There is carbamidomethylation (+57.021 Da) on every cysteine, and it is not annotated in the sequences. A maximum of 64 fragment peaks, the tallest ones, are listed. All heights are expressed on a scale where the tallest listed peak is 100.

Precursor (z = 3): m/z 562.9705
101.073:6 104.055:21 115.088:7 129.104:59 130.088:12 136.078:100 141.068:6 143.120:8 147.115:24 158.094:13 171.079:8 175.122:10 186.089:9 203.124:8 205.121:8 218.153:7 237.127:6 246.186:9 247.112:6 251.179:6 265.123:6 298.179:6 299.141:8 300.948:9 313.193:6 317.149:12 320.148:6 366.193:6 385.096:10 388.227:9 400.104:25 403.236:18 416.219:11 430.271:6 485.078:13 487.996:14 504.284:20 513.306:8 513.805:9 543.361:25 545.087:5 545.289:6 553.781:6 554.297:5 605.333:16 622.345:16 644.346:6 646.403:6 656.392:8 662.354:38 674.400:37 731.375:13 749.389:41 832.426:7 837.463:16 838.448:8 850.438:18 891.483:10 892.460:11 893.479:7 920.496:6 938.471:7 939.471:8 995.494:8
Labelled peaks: 101.073 is Imm-Q, 104.055 is Imm-M, 129.104 is y(1)-H2O, 130.088 is y(1)-NH3, 136.078 is Imm-Y, 147.115 is y(1), 158.094 is internal-GQ-CO, 186.089 is internal-GQ, 218.153 is y(2), 237.127 is internal-YT-CO, 247.112 is internal-YT-H2O, 265.123 is internal-YT, 317.149 is internal-GTTG, 366.193 is y(8)-H2O++, 403.236 is y(4), 430.271 is b(4), 504.284 is y(5), 543.361 is b(5), 605.333 is y(6), 644.346 is y(7)-H2O, 646.403 is a(6), 656.392 is b(6)-H2O, 662.354 is y(7), 674.400 is b(6), 731.375 is y(8)-H2O, 749.389 is y(8), 832.426 is y(9)-H2O, 837.463 is b(7), 850.438 is y(9), 920.496 is b(8)-H2O, 995.494 is y(10)-H2O
Top hit: KVTTIMYTSGTTGQAK
Certainty: 99%
Mods: none | Monoisotopic mass: 1685.8658 Da | Precursor mass error: +14.1 ppm | Matched intensity: 66% | Bonds covered: 11 of 15 | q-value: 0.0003 | Observed mass: 1685.890 Da | Order taken from the database: K1-T4, G13-Q14

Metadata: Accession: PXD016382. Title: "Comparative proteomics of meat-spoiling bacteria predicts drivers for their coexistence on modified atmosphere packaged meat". The sample: material: bacterial cells; medium: meat simulation medium; time: exponential growth phase. Proteins were proteolysed with trypsin. The peptide ions were fragmented by HCD; the mass spectrometer was Q Exactive HF-X.